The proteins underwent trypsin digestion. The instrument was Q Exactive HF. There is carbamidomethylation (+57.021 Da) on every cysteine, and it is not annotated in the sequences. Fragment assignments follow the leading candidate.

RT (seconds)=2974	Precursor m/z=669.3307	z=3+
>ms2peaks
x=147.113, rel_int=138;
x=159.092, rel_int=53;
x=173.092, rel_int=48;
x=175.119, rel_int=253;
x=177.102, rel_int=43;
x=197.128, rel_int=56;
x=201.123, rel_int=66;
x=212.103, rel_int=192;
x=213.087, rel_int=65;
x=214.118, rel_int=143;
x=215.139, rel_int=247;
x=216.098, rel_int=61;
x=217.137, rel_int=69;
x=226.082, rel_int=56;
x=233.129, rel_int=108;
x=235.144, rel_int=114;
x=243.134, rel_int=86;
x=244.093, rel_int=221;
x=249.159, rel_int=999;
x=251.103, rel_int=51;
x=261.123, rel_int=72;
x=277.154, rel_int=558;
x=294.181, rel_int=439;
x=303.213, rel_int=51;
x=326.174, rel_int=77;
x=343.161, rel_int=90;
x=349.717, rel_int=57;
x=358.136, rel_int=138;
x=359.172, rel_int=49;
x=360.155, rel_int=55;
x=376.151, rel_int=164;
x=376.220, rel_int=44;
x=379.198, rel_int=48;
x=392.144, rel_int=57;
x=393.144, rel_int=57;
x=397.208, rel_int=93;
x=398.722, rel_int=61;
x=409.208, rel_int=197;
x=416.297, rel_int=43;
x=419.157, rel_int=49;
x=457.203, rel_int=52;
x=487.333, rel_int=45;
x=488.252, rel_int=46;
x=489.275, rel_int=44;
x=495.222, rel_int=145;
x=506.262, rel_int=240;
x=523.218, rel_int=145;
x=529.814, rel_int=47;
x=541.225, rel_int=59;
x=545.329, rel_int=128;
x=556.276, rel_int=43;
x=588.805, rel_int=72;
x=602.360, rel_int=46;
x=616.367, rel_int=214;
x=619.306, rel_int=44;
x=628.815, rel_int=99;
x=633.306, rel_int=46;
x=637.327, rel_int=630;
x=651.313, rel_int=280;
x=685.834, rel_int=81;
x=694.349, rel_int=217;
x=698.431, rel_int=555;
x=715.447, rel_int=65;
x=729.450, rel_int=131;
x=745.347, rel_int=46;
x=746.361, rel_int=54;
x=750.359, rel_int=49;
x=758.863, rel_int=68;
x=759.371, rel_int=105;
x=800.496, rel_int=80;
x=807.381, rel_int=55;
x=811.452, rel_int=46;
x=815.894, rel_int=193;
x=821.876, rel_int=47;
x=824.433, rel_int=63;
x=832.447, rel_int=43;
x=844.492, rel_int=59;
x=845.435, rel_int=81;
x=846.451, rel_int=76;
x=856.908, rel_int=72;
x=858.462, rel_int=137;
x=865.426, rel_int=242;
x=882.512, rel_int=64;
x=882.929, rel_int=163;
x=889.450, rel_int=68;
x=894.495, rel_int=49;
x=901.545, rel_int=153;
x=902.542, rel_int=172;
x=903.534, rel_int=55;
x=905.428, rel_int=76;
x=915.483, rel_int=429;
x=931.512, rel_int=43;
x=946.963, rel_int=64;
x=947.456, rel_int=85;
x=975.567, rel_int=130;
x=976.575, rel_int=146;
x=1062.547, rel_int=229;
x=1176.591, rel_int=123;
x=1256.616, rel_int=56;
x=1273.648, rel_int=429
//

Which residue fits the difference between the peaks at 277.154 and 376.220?
The peaks are 99.066 apart, matching valine (V) with residue mass 99.068.

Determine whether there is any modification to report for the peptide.
Modifications to report: none.

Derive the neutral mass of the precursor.
Neutral mass: 2004.970 Da; formula: (m/z − 1.00728) × 3.

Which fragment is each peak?
y1 = 175.119 | y2 = 303.213 | y3 = 416.297 | y4 = 487.333 | y6 = 698.431 | y6 2+ = 349.717 | y7 = 858.462 | y8 = 915.483 | y9 = 1062.547 | y10 = 1176.591 | y10 2+ = 588.805 | y11 = 1273.648 | y11 2+ = 637.327 | y12 2+ = 694.349 | y13 2+ = 758.863 | y14 2+ = 815.894 | y15 2+ = 865.426 | y16 2+ = 946.963 | b2 = 277.154 | b3 = 376.220 | b5 = 619.306 | y11-NH3 = 1256.616 | y11-NH3 2+ = 628.815 | y12-NH3 2+ = 685.834 | y13-NH3 2+ = 750.359 | y14-NH3 2+ = 807.381 | y15-NH3 2+ = 856.908 | a2 = 249.159 | int NP = 212.103 | int VN = 214.118 | int NE-CO = 216.098 | int NE-H2O = 226.082 | int NE = 244.093 | int VNE = 343.161 | int NEN = 358.136 | int PNF = 359.172 | int VNEN = 457.203 | y13 2+ iso1 = 759.371

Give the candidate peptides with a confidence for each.
LYVNENPNFGCPNALKR 90%

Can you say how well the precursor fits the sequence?
The calculated value is m/z 669.3353, and the resulting error is -6.8 ppm.

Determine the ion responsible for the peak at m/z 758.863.
You are looking at y13 2+ at m/z 758.863, which corresponds to the last 13 residues (ENPNFGCPNALKR), charge 2+.